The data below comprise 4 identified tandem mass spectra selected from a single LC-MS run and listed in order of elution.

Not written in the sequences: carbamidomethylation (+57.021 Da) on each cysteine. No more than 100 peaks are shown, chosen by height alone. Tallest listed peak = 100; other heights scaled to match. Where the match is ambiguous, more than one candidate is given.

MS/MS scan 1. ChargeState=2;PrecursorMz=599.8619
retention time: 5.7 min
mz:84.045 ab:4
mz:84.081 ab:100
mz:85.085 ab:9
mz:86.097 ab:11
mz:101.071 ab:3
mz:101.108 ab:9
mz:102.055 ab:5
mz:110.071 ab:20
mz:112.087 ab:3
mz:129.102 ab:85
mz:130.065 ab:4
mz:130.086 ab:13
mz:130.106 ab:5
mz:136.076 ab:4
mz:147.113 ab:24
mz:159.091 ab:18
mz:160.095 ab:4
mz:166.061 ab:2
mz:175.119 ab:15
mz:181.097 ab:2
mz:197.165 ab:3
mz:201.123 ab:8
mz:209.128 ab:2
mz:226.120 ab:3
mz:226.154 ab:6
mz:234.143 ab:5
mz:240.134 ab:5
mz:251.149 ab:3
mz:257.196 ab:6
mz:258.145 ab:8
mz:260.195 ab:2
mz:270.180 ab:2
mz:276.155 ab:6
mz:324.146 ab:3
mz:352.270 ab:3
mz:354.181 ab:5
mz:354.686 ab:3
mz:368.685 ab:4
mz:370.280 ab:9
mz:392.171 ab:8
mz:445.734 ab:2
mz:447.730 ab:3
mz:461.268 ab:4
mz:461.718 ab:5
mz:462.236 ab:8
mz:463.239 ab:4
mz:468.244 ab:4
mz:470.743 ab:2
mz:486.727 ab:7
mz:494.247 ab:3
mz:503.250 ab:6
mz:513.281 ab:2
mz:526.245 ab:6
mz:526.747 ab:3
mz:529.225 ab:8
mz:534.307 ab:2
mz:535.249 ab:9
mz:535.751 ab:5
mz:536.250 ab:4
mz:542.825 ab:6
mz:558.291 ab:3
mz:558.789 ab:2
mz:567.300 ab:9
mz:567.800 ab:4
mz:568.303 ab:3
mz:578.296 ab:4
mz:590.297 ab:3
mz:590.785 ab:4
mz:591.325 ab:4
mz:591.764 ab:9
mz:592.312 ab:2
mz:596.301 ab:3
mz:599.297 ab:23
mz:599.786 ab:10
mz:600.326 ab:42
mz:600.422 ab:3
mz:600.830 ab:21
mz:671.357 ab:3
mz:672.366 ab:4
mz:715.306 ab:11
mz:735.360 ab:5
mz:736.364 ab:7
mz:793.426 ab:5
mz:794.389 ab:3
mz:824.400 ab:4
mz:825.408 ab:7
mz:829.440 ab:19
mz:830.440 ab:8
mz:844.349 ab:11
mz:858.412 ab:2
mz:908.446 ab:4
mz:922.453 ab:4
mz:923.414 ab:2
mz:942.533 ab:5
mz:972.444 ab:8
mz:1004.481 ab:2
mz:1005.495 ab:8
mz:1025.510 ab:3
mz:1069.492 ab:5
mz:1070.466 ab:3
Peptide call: KKIPQQLESK
Posterior probability: 90%
Mass error: +0.9 ppm
Residues the ladder does not order: P4-E8
Peak identities: 147.113 (y1), 234.143 (y2), 829.440 (y7), 942.533 (y8), 257.196 (b2), 370.280 (b3), 129.102 (y1-H2O), 130.086 (y1-NH3), 352.270 (b3-H2O), 101.108 (a1), 84.045 (E-H2O immonium), 84.081 (K-NH3 immonium), 86.097 (L/I immonium), 101.071 (Q immonium), 102.055 (E immonium), 85.085 (K-NH3 immonium 13C), 130.106 (y1-H2O 13C), 830.440 (y7 13C)

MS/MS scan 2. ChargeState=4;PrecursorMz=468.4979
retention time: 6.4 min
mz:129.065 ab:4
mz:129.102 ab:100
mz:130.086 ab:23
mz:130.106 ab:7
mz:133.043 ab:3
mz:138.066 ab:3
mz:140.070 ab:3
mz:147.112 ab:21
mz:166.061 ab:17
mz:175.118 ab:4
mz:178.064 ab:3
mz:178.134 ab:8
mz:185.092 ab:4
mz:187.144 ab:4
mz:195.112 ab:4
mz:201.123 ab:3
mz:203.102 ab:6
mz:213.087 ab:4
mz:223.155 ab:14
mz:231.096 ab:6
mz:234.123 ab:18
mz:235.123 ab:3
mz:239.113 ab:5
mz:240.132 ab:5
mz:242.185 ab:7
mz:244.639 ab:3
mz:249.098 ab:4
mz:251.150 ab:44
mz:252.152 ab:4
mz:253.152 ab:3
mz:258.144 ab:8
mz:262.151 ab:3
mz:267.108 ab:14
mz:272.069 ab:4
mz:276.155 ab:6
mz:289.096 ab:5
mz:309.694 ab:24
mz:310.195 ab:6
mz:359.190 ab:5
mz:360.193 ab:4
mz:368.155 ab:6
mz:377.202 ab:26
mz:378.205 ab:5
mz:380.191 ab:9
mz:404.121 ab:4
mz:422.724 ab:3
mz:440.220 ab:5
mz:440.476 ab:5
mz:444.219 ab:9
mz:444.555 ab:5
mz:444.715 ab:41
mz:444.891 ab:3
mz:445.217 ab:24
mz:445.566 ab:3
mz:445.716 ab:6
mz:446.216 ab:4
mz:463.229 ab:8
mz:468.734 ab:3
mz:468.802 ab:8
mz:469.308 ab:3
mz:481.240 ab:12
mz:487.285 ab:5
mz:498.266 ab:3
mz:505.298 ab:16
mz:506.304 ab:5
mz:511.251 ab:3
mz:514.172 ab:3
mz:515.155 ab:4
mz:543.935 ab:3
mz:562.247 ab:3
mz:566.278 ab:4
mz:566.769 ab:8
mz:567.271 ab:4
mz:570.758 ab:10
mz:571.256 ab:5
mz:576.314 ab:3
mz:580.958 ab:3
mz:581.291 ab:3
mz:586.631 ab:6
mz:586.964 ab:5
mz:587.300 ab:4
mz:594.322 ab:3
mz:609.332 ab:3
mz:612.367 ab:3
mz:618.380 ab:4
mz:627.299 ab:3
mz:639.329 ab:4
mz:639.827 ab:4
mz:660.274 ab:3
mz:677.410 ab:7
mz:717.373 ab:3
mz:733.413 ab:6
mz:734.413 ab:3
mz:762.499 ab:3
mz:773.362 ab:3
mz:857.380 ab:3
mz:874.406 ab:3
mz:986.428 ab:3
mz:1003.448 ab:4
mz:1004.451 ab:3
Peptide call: LHETLKQCQDLKTEK
Posterior probability: 99%
Mass error: +0.3 ppm
Residues the ladder does not order: K6-Q7, C8-Q9
Peak identities: 147.112 (y1), 276.155 (y2), 377.202 (y3), 505.298 (y4), 253.152 (y4^2+), 618.380 (y5), 309.694 (y5^2+), 733.413 (y6), 511.251 (y8^2+), 639.329 (y10^2+), 586.631 (y14^3+), 251.150 (b2), 380.191 (b3), 481.240 (b4), 594.322 (b5), 627.299 (b10^2+), 129.102 (y1-H2O), 130.086 (y1-NH3), 258.144 (y2-H2O), 359.190 (y3-H2O), 487.285 (y4-H2O), 244.639 (y4-NH3^2+), 422.724 (y7-NH3^2+), 566.278 (y9-H2O^2+), 566.769 (y9-NH3^2+), 463.229 (b4-H2O), 576.314 (b5-H2O), 223.155 (a2), 368.155 (internal-HET), 404.121 (internal-CQD), 133.043 (C(cam) immonium), 130.106 (y1-H2O 13C), 252.152 (b2 13C), 310.195 (y5^2+ 13C), 378.205 (y3 13C), 506.304 (y4 13C), 567.271 (y9-NH3^2+ 13C), 586.964 (y14^3+ 13C), 587.300 (y14^3+ 13C2), 639.827 (y10^2+ 13C), 734.413 (y6 13C)

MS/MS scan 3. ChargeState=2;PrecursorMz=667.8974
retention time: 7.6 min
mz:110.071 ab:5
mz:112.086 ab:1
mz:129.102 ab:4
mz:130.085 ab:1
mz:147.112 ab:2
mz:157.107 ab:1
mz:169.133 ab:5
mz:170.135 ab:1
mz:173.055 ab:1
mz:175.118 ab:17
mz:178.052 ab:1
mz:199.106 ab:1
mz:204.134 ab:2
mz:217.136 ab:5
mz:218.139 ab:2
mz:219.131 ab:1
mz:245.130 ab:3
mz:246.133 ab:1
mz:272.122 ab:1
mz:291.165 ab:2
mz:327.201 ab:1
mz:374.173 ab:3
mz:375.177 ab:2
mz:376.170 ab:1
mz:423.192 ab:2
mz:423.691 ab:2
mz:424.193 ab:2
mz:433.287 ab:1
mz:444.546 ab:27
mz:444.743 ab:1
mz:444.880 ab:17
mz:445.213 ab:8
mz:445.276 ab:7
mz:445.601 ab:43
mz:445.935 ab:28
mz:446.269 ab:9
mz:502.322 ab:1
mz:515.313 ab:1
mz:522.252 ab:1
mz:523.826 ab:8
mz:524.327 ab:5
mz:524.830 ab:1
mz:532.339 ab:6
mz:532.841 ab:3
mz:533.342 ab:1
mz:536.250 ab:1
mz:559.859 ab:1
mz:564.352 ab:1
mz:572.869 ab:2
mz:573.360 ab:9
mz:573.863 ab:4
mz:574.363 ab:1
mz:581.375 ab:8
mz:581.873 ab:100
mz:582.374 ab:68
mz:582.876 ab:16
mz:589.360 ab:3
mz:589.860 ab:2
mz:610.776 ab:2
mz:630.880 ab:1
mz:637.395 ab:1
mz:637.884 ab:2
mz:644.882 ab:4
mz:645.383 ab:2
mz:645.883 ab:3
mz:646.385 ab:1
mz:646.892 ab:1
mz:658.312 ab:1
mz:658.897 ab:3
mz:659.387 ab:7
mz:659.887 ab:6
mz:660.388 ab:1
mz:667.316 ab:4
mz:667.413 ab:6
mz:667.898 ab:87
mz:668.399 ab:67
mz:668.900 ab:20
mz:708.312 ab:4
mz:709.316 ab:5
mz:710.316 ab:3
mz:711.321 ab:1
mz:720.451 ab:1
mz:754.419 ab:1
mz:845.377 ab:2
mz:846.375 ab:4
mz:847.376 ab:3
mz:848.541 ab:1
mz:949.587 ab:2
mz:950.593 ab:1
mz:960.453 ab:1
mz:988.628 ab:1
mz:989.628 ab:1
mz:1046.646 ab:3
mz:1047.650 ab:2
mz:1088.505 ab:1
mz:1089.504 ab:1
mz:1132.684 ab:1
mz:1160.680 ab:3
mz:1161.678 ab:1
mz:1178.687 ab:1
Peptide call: GDVPTKRPPVLR
Posterior probability: 90%
Mass error: -2.1 ppm
Residues the ladder does not order: G1-D2, P4-T5, K6-R7, P8-L11
Peak identities: 175.118 (y1), 581.375 (y5), 433.287 (y7^2+), 532.339 (y9^2+), 581.873 (y10^2+), 173.055 (b2), 272.122 (b3), 754.419 (b7), 1160.680 (b11), 157.107 (y1-H2O), 564.352 (y5-NH3), 720.451 (y6-NH3), 848.541 (y7-NH3), 949.587 (y8-NH3), 1046.646 (y9-NH3), 523.826 (y9-NH3^2+), 572.869 (y10-H2O^2+), 573.360 (y10-NH3^2+), 1132.684 (a11), 658.897 (prec-H2O^2+), 659.387 (prec-NH3^2+), 667.898 (prec^2+), 199.106 (internal-PT), 327.201 (internal-PTK), 112.086 (R-NH3 immonium), 524.327 (y9-NH3^2+ 13C), 524.830 (y9-NH3^2+ 13C2), 532.841 (y9^2+ 13C), 533.342 (y9^2+ 13C2), 573.863 (y10-NH3^2+ 13C), 574.363 (y10-NH3^2+ 13C2), 582.374 (y10^2+ 13C), 582.876 (y10^2+ 13C2), 659.887 (prec-NH3^2+ 13C), 660.388 (prec-NH3^2+ 13C2), 668.399 (prec^2+ 13C), 668.900 (prec^2+ 13C2), 950.593 (y8-NH3 13C), 1047.650 (y9-NH3 13C), 1161.678 (b11 13C)
Probably co-isolated: LMELHGEGSSSGK [z=2] - 147.112 (y1), 204.134 (y2), 245.130 (b2), 291.165 (y3), 374.173 (b3), 522.252 (y6), 708.312 (y8), 845.377 (y9)

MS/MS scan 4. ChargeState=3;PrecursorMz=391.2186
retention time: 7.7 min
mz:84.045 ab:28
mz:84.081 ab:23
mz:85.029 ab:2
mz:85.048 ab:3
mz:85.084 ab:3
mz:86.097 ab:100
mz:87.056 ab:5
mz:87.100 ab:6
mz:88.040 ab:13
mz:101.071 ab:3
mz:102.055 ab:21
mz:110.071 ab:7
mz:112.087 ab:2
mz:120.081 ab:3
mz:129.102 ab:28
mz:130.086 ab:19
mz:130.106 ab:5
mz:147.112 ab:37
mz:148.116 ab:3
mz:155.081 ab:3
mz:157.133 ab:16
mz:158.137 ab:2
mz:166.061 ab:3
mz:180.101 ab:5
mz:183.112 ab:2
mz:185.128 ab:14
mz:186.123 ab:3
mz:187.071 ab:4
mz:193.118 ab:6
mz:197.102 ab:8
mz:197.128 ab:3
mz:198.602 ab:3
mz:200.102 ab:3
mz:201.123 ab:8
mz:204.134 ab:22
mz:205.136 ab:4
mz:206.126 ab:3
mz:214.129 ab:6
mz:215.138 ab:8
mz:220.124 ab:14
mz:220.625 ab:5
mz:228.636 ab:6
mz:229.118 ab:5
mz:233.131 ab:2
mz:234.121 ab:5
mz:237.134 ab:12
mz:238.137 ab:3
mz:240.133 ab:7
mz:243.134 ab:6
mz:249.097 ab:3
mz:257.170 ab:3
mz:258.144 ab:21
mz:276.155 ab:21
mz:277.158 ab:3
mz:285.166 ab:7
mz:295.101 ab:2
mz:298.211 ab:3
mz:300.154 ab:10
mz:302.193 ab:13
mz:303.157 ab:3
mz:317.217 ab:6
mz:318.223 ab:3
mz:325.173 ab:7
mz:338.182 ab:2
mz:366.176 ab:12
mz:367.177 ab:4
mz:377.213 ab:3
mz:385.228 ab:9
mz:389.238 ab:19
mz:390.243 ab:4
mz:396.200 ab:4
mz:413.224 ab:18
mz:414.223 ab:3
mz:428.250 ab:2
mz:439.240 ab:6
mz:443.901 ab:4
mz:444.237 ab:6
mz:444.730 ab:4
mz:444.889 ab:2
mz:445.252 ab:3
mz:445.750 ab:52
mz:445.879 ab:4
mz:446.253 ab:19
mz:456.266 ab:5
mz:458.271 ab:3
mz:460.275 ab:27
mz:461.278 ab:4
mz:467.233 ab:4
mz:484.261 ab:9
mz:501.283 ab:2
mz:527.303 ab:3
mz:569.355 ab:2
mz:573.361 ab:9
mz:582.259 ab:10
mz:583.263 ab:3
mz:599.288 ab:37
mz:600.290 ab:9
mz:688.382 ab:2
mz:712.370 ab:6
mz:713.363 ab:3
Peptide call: GRAQADLALEK
Posterior probability: 99%
Mass error: -1.5 ppm
Residues the ladder does not order: G1-R2
Peak identities: 147.112 (y1), 276.155 (y2), 389.238 (y3), 460.275 (y4), 573.361 (y5), 688.382 (y6), 214.129 (b2), 285.166 (b3), 413.224 (b4), 484.261 (b5), 599.288 (b6), 712.370 (b7), 129.102 (y1-H2O), 130.086 (y1-NH3), 258.144 (y2-H2O), 197.102 (b2-NH3), 396.200 (b4-NH3), 198.602 (b4-NH3^2+), 467.233 (b5-NH3), 234.121 (b5-NH3^2+), 582.259 (b6-NH3), 257.170 (a3), 385.228 (a4), 456.266 (a5), 157.133 (internal-LA-CO), 185.128 (internal-LA), 187.071 (internal-AD), 200.102 (internal-AQ), 201.123 (internal-DL-CO), 215.138 (internal-LE-CO), 229.118 (internal-DL), 243.134 (internal-LE), 298.211 (internal-LAL), 300.154 (internal-ADL), 84.045 (E-H2O immonium), 84.081 (K-NH3 immonium), 86.097 (L/I immonium), 88.040 (D immonium), 101.071 (Q immonium), 102.055 (E immonium), 112.087 (R-NH3 immonium), 85.048 (E-H2O immonium 13C), 85.084 (K-NH3 immonium 13C), 87.100 (L/I immonium 13C), 130.106 (y1-H2O 13C), 148.116 (y1 13C), 158.137 (internal-LA-CO 13C), 277.158 (y2 13C), 390.243 (y3 13C), 414.223 (b4 13C), 461.278 (y4 13C), 583.263 (b6-NH3 13C), 600.290 (b6 13C)

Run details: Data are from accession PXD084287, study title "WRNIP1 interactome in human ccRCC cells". Organism(s): Homo sapiens. WRNIP1 was immunoprecipitated from human clear cell renal cell carcinoma 786-O cells, treated with the proteasome inhibitor MG132, to identify its binding partners by mass spectrometry. The sample: strain: 786-O; material: cell lysate immunoprecipitate; health: clear cell renal cell carcinoma; treatment: MG132; time: 6 h; extract: anti-WRNIP1 immunoprecipitation. enzyme=trypsin. Note that the data were acquired on Q Exactive HF with HCD fragmentation.